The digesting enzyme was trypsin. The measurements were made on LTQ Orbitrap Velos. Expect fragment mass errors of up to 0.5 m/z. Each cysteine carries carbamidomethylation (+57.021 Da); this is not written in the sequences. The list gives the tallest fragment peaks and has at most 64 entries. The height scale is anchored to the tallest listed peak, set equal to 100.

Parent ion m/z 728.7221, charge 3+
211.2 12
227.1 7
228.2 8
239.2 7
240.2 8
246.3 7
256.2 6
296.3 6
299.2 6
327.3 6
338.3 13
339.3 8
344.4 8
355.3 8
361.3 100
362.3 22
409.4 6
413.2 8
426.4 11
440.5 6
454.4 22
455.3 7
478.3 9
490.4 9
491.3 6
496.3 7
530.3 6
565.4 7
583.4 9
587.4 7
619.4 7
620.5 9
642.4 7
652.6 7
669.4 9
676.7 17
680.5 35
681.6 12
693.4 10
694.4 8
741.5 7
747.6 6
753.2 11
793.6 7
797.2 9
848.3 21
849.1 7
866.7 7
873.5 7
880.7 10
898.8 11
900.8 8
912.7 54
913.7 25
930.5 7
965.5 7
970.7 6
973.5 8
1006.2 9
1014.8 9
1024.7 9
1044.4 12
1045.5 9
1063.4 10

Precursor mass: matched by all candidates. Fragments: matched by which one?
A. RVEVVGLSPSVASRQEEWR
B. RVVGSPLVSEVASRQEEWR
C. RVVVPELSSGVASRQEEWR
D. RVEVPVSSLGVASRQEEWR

Option C, RVVVPELSSGVASRQEEWR. The matched b and y ions number 12 for A, 10 for B, 17 for C and 12 for D.

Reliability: 99%
Fragment ions: 239.2 -> b2-NH3, 256.2 -> b2, 327.3 -> a3, 338.3 -> b3-NH3, 355.3 -> b3, 361.3 -> y2, 362.3 -> y2 iso1, 426.4 -> a4, 454.4 -> b4, 455.3 -> b4 iso1, 490.4 -> y3, 619.4 -> y4, 680.5 -> b6, 681.6 -> b6 iso1, 747.6 -> y5, 753.2 -> y13++, 793.6 -> b7, 848.3 -> b16++, 880.7 -> b8, 912.7 -> b17++, 973.5 -> y7-NH3, 1014.8 -> y18++, 1024.7 -> b10